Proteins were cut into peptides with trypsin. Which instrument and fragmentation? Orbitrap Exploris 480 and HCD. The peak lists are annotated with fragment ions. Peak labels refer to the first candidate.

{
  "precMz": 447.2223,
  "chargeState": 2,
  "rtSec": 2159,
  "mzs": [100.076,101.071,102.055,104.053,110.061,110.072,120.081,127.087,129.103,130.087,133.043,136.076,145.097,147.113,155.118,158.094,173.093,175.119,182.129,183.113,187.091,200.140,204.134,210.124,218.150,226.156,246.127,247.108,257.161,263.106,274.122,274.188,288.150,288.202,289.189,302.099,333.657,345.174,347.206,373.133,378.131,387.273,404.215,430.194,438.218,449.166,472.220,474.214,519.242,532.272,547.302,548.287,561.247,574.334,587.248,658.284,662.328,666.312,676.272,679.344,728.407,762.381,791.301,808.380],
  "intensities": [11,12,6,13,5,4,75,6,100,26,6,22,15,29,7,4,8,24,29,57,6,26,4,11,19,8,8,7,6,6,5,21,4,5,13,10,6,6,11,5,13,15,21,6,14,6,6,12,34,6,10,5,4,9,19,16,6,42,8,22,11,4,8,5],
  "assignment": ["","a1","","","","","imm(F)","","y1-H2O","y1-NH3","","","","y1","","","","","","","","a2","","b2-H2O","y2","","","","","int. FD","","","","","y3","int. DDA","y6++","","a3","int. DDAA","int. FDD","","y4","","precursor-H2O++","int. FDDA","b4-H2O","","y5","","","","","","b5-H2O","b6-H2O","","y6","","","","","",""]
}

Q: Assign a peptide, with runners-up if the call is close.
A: QVFDDAAK (0.99)
Another precursor seems to contribute: RMGESDDC[Carbamidomethyl]IVR [z=3] - y1 175.119, y2 274.188, b2 288.150, b3 345.174, y3 387.273, b4 474.214, y4 547.302, b5 561.247, y5 662.328, b6 676.272, b7 791.301